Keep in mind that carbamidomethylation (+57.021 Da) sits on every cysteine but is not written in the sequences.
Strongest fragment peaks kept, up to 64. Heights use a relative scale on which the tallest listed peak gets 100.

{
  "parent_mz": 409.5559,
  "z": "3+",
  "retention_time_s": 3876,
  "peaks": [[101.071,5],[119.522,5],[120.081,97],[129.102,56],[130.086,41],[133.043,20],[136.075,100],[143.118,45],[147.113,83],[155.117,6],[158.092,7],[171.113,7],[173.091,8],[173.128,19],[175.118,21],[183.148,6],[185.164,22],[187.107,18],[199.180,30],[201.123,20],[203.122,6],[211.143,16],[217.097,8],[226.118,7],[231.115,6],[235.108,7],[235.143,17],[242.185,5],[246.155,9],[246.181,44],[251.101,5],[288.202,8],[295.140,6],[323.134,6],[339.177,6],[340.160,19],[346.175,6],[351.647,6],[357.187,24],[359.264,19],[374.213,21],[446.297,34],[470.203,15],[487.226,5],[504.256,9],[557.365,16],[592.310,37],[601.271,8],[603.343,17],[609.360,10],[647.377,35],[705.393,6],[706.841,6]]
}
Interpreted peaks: 147.11 is y1 +K, 246.18 is y2 +V, 359.26 is y3 +L, 446.30 is y4 +S, 609.36 is y5 +Y, 357.19 is b3 +KNN, 504.26 is b4 +F, 129.10 is y1-H2O, 130.09 is y1-NH3, 705.39 is y6-H2O, 226.12 is b2-NH3, 339.18 is b3-H2O, 340.16 is b3-NH3, 487.23 is b4-NH3, 601.27 is b5-NH3, 173.13 is int(SL-CO), 201.12 is int(SL), 251.10 is int(YS), 120.08 is imm(F), 136.08 is imm(Y)
Rank 1: KNNFNYSLVK
Reliability: 0.99
Elemental formula: C56H87N15O16; Monoisotopic mass: 1225.6455 Da; Bonds covered: 7 of 9; Precursor neutral mass: 1225.646 Da

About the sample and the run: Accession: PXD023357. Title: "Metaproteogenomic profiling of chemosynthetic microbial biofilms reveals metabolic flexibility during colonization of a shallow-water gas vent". Metaproteogenomic study of filamentous chemosynthetic microbial biofilms at a shallow-water CO2/H2S gas vent, comparing a young biofilm (grown 4 days on glass slides) with an established filament community on rocks. One sample of each stage was analysed by label-free metaproteomics, with metagenomes used for protein identification. Sample conditions: organism: microbial mat metagenome (Epsilon- and Gammaproteobacteria); material: filamentous microbial biofilm; setting: shallow-water marine gas vent, about 3 m depth; extract: total protein, Laemmli buffer and urea, in-gel trypsin digest; method: label-free nanoLC-MS/MS, C18, Q Exactive HF, data-dependent acquisition. The sample was digested using trypsin.